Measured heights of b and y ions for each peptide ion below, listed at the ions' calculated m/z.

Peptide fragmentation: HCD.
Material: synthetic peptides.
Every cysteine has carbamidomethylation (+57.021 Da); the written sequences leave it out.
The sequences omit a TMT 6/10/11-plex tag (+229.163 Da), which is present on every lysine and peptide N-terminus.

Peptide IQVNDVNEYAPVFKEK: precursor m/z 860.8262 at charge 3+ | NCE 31
343.254 [50](b1) 376.276 [12](y1) 505.318 [25](y2) 603.387 [100](y6 2+) 638.905 [25](y7 2+) 720.437 [12](y8 2+) 799.451 [38](b5) 841.980 [12](y10 2+)
891.514 [12](y11 2+) 898.520 [25](b6) 1119.612 [12](y15 2+) 1141.605 [12](b8) 1205.766 [50](y6) 1375.706 [12](b10)

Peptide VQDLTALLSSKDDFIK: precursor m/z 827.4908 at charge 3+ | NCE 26
329.239 [21](b1) 376.276 [29](y1) 457.297 [7](b2) 489.360 [6](y2) 572.324 [54](b3) 612.374 [6](y6 2+) 636.428 [56](y3) 655.890 [7](y7 2+)
685.408 [8](b4) 699.406 [16](y8 2+) 751.455 [28](y4) 786.456 [5](b5) 807.995 [18](b11 2+) 812.490 [21](y10 2+) 848.008 [12](y11 2+) 857.493 [9](b6)
865.509 [54](b12 2+) 866.482 [15](y5) 898.532 [13](y12 2+) 923.022 [100](b13 2+) 955.074 [91](y13 2+) 970.577 [6](b7) 996.556 [13](b14 2+) 1012.588 [14](y14 2+)
1053.098 [27](b15 2+) 1076.617 [31](y15 2+) 1083.661 [6](b8)

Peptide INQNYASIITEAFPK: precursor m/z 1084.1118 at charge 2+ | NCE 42
343.254 [26](b1) 376.276 [26](y1) 457.297 [25](b2) 473.328 [100](y2) 585.356 [19](b3) 620.397 [11](y3) 691.434 [5](y4) 699.399 [29](b4)
820.477 [1](y5) 862.462 [16](b5) 921.524 [3](y6) 933.499 [14](b6) 1020.531 [18](b7) 1034.608 [1](y7) 1133.615 [6](b8) 1246.699 [3](b9)
1347.747 [1](b10)

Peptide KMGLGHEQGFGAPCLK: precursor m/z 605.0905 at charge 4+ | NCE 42
294.218 [3](b1 2+) 325.199 [5](y3 2+) 359.738 [2](b2 2+) 361.556 [22](b6 3+) 373.725 [32](y4 2+) 376.276 [77](y1) 388.249 [9](b3 2+) 404.571 [24](b7 3+)
444.791 [16](b4 2+) 447.257 [28](b8 3+) 466.264 [52](b9 3+) 473.301 [100](b5 2+) 489.360 [65](y2) 515.287 [2](b10 3+) 534.294 [12](b11 3+) 541.831 [74](b6 2+)
587.428 [6](b1) 590.324 [2](b13 3+) 606.352 [52](b7 2+) 649.390 [52](y3) 670.381 [16](b8 2+) 698.892 [18](b9 2+) 718.469 [2](b2) 746.443 [49](y4)
772.426 [4](b10 2+) 775.490 [3](b3) 800.937 [6](b11 2+) 817.480 [2](y5) 874.502 [4](y6) 888.574 [3](b4) 945.596 [8](b5) 1082.655 [1](b6)

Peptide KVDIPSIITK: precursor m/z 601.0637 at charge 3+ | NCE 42
294.218 [3](b1 2+) 343.752 [2](b2 2+) 376.276 [11](y1) 401.265 [100](b3 2+) 457.807 [8](b4 2+) 477.323 [23](y2) 506.334 [5](b5 2+) 549.850 [13](b6 2+)
587.428 [3](b1) 590.407 [15](y3) 606.392 [3](b7 2+) 703.492 [4](y4) 790.524 [5](y5) 801.523 [15](b3) 887.576 [10](y6) 914.608 [3](b4)
1000.660 [2](y7) 1098.692 [1](b6)

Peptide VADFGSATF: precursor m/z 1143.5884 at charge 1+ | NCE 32
267.134 [2](y2) 329.239 [33](b1) 400.276 [20](b2) 515.303 [100](b3) 662.371 [27](b4) 719.393 [27](b5) 806.425 [41](b6) 877.462 [33](b7)
978.509 [23](b8)